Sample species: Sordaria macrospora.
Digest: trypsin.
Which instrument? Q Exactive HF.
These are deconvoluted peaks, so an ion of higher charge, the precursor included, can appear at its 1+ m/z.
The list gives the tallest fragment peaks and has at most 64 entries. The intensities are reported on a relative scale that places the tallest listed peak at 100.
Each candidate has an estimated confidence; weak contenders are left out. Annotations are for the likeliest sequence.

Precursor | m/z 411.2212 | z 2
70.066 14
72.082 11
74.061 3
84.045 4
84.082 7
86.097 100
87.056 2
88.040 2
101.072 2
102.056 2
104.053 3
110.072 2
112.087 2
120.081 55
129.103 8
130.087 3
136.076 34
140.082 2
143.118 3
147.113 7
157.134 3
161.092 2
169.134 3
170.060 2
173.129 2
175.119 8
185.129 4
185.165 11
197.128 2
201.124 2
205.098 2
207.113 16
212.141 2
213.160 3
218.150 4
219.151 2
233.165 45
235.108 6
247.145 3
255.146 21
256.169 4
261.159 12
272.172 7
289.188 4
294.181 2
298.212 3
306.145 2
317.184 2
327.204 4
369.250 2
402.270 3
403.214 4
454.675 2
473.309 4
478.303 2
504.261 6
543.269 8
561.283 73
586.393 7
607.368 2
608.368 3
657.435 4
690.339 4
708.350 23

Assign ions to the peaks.
70.066: imm(P) | 74.061: imm(T) | 86.097: imm(L/I) | 104.053: imm(M) | 112.087: imm(R-NH3) | 120.081: imm(F) | 175.119: y1 | 205.098: int FG | 233.165: a2 | 255.146: y2-NH3 | 261.159: b2 | 272.172: y2 | 306.145: int FGT | 403.214: y3 | 504.261: y4 | 543.269: y5-H2O | 561.283: y5 | 690.339: y6-H2O | 708.350: y6

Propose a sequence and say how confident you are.
LFGTMPR (99%)